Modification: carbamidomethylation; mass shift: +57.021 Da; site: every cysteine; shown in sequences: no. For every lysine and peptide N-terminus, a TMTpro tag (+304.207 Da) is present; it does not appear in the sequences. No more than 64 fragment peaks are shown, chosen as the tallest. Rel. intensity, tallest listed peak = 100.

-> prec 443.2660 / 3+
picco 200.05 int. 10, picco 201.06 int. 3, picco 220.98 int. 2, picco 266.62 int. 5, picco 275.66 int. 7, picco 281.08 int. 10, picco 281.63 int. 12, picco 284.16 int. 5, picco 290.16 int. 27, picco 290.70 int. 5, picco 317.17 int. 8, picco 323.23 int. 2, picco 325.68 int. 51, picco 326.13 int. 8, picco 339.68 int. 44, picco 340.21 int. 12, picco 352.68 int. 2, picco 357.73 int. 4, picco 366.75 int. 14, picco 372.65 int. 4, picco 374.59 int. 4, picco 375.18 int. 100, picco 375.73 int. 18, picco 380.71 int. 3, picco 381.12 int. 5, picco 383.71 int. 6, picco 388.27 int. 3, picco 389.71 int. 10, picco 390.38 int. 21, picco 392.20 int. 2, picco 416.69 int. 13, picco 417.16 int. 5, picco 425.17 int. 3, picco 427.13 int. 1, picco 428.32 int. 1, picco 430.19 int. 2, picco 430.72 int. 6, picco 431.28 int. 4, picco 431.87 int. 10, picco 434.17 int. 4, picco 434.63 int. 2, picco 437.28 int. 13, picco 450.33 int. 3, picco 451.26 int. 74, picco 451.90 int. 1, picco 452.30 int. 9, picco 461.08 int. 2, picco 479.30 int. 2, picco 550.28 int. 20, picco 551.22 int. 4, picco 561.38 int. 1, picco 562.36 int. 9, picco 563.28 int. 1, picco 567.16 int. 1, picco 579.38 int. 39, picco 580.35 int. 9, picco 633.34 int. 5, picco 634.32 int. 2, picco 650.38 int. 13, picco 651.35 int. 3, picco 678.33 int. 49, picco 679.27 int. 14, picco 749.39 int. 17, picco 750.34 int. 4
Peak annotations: y1+ (451.26), y2+ (579.38), y2++ (290.16), y3+ (650.38), y3++ (325.68), y4++ (389.71), y5++ (425.17), b1+ (392.20), b2+ (479.30), b3+ (550.28), b4+ (678.33), b4++ (339.68), b5+ (749.39), b5++ (375.18), y2-NH3+ (562.36), y3-NH3+ (633.34), parent-H2O+++ (437.28), b3+ iso1 (551.22), y2-NH3+ iso1 (563.28), y2+ iso1 (580.35), y3-NH3+ iso1 (634.32), y3+ iso1 (651.35), b4+ iso1 (679.27), b5+ iso1 (750.34)
Proposed peptide: SSAQAQK
Probability: 99%
Modifications: only the fixed ones
Calculated mass: 1326.7753 Da
Precursor mass error: +0.7 ppm
Matched intensity: 68%
Order not shown by the fragments: none

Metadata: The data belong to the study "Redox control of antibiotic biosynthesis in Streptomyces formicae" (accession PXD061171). The sample was taken from Streptomyces formicae. Digested with trypsin. The measurements used Orbitrap Eclipse as the mass spectrometer and CID for fragmentation. Fragments were measured at unit resolution, so match them within 0.5 m/z.